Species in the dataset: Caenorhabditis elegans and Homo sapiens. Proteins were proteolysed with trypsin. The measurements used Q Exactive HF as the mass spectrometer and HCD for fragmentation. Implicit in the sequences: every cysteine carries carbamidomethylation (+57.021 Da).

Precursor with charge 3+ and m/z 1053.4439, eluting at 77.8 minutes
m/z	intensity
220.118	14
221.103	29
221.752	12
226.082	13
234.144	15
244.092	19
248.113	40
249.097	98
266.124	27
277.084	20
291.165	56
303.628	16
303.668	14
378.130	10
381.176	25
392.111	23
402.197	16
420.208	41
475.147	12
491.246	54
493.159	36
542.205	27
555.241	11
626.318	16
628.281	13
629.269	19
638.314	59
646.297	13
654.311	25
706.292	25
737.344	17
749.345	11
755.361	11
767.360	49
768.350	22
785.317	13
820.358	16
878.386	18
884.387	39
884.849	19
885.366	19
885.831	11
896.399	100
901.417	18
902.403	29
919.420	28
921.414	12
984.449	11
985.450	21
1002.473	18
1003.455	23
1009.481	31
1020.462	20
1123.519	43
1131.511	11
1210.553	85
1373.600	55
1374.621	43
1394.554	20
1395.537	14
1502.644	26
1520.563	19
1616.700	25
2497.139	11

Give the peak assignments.
y2 +SK	234.144
y3 +G	291.165
y4 +E	420.208
y5 +A	491.246
y6 +F	638.314
y7 +E	767.360
y8 +E	896.399
y9 +I	1009.481
y10 +N	1123.519
y11 +S	1210.553
y12 +Y	1373.600
y13 +E	1502.644
y14 +N	1616.700
b2 +QH	266.124
b6	646.297
b8 +SS	820.358
b9 +V	919.420
b10 +T	1020.462
b13++ +M[Oxidation]ED	706.292
y4-H2O	402.197
y7-H2O	749.345
y8-H2O	878.386
b2-H2O	248.113
b2-NH3	249.097
b6-H2O	628.281
b6-NH3	629.269
b9-H2O	901.417
b9-NH3	902.403
b10-H2O	1002.473
b10-NH3	1003.455
b13-NH3	1394.554
b16-NH3++	884.849
NE-H2O internal	226.082
NE internal	244.092
M[Oxidation]E internal	277.084
TM[Oxidation]E internal	378.130
PPAD internal	381.176
M[Oxidation]ED internal	392.111
TM[Oxidation]ED internal	493.159
PPADSS internal	555.241

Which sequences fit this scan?
* QHPPADSSVTM[Oxidation]EDMNEYSNIEEFAEGSK 95%

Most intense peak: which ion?
The peak at m/z 896.399 is the ion y8, which here means the last 8 residues (EEFAEGSK), charge 1+.